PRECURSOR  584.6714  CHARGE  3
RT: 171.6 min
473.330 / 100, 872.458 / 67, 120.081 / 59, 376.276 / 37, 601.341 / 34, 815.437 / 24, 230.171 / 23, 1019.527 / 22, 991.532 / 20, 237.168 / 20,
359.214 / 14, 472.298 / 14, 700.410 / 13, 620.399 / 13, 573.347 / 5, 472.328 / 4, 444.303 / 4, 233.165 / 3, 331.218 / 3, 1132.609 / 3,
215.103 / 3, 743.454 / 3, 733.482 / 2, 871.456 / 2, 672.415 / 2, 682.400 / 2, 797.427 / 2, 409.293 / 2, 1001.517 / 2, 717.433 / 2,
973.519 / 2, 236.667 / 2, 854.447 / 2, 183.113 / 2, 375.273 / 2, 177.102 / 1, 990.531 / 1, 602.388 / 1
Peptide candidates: {"(+229.16)-EIEVDGFLFPK(+229.16)": 0.99}
Mods: a TMT 6/10/11-plex tag on the N-terminus and a TMT 6/10/11-plex tag on K11
Chemical formula: C78[13C]8H132N14[15N]2O22
Monoisotopic mass: 1750.9911 Da
Error: +0.7 ppm
Explained intensity: 95%
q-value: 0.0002
Observed mass: 1750.992 Da
Peak identities:
* 120.081 = imm F
* 215.103 = int. VD
* 230.171 = cleaved tag
* 237.168 = y2^2
* 331.218 = a1
* 359.214 = b1
* 376.276 = y1
* 444.303 = a2
* 472.298 = b2
* 473.330 = y2
* 573.347 = a3
* 601.341 = b3
* 602.388 = y3-H2O
* 620.399 = y3
* 672.415 = a4
* 682.400 = b4-H2O
* 700.410 = b4
* 733.482 = y4
* 797.427 = b5-H2O
* 815.437 = b5
* 854.447 = b6-H2O
* 872.458 = b6
* 991.532 = a7
* 1001.517 = b7-H2O
* 1019.527 = b7
* 1132.609 = b8

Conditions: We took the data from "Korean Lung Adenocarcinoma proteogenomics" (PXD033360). Material from Homo sapiens was analysed. Experimental condition: material: lung tissue; clinical group: never-smoker lung adenocarcinoma without EGFR or ALK alteration; extract: tryptic peptides, high-pH reversed-phase fraction, global proteome; fraction: 21. Enzyme: trypsin. Spectra were acquired by HCD fragmentation; the instrument was Q Exactive.